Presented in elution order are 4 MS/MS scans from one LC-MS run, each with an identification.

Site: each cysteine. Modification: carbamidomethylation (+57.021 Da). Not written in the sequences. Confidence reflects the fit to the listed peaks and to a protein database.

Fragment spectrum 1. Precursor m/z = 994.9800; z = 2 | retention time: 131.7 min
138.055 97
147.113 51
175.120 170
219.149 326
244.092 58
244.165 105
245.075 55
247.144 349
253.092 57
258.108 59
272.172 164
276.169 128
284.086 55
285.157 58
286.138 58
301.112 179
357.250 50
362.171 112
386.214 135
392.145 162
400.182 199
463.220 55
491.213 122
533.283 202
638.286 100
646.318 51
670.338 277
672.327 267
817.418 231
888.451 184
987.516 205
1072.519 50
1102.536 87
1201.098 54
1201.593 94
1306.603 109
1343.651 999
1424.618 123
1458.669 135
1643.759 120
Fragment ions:
175.120 y(1)+ +R
272.172 y(2)+ +P
386.214 y(3)+ +N
533.283 y(4)+ +F
670.338 y(5)+ +H
817.418 y(6)+ +F
888.451 y(7)+ +A
987.516 y(8)+ +V
1102.536 y(9)+ +D
1343.651 y(12)+ +PGS
672.327 y(12)++
1458.669 y(13)+ +D
1643.759 y(15)+ +GQ
247.144 b(2)+ +FV
646.318 b(6)+
219.149 a(2)+
244.092 QD internal
285.157 VGQ internal
286.138 DVA internal
301.112 GQD internal
400.182 VGQD internal
Rank 1: FVVGQDPGSDVAFHFNPR
Match probability: 0.99
Theoretical neutral mass: 1987.9541 Da
Precursor mass error: -4.3 ppm
From protein: Galectin-4 (LGALS4, P56470)

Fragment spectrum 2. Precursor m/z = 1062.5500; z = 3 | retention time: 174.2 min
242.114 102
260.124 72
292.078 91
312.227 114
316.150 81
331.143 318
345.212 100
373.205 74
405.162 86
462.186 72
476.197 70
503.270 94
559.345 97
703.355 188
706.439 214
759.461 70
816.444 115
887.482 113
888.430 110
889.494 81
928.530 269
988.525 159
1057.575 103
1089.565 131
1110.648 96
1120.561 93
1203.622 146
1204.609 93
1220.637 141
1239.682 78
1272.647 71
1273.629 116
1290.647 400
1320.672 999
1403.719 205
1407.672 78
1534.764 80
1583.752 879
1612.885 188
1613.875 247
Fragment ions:
503.270 y(4)+
703.355 y(6)+ +AE
816.444 y(7)+ +I
887.482 y(8)+ +A
988.525 y(9)+ +T
1089.565 y(10)+ +T
1203.622 y(11)+ +N
1290.647 y(12)+ +S
1403.719 y(13)+ +L
1534.764 y(14)+ +M
1272.647 y(12)-H2O+
1273.629 y(12)-NH3+
888.430 y(16)-H2O++
331.143 AVC internal
405.162 CML internal
462.186 AVCM internal
Rank 1: TVVPGGDLAKVQRAVCMLSNTTAIAEAWAR
Match probability: 0.90
Theoretical neutral mass: 3184.6485 Da
Precursor mass error: -6.4 ppm

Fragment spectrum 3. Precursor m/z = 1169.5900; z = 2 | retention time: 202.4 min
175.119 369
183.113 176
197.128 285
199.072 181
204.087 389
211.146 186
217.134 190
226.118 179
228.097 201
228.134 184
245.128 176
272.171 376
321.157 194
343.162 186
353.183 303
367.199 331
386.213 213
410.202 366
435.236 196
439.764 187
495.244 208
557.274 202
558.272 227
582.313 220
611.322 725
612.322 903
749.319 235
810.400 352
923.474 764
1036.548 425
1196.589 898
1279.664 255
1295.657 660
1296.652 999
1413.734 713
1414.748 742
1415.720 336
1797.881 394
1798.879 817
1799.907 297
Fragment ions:
175.119 y(1)+ +R
272.171 y(2)+ +P
435.236 y(3)+ +Y
923.474 y(7)+
1196.589 y(9)+ +CL
1295.657 y(10)+ +V
1797.881 y(16)+
1415.720 b(13)+
1296.652 y(10)+ iso1
1798.879 y(16)+ iso1
Rank 1: (+42.01)-EQLKSGTASVVCLLNNFYPR
Match probability: 0.85
Theoretical neutral mass: 2337.1787 Da
Precursor mass error: -5.7 ppm

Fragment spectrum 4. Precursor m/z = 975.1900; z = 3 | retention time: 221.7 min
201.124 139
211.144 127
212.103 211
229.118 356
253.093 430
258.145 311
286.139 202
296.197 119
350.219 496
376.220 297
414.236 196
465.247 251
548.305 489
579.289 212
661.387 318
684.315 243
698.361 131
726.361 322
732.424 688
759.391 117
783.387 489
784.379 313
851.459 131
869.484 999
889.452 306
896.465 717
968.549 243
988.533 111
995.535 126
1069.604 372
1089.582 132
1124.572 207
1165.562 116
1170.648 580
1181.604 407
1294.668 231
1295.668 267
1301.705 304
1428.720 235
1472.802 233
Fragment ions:
376.220 y(3)+ +TQK
548.305 y(5)+ +TA
661.387 y(6)+ +I
732.424 y(7)+ +A
869.484 y(8)+ +H
968.549 y(9)+ +V
1069.604 y(10)+ +T
1170.648 y(11)+ +T
258.145 y(2)-NH3+
296.197 b(3)-NH3+
286.139 VEG internal
350.219 VIH internal
465.247 VIHD internal
Rank 1: LAKVIHDNFGIVEGLM(+15.99)TTVHAITATQK
Match probability: 0.90
Theoretical neutral mass: 2922.5637 Da
Precursor mass error: -5.3 ppm
From protein: Glyceraldehyde-3-phosphate dehydrogenase (GAPDH, P04406)

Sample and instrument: The origin of the sample is Homo sapiens. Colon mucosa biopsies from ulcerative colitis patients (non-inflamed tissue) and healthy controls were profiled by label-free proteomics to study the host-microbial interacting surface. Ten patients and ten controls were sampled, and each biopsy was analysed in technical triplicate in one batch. The peptide ions were fragmented by HCD.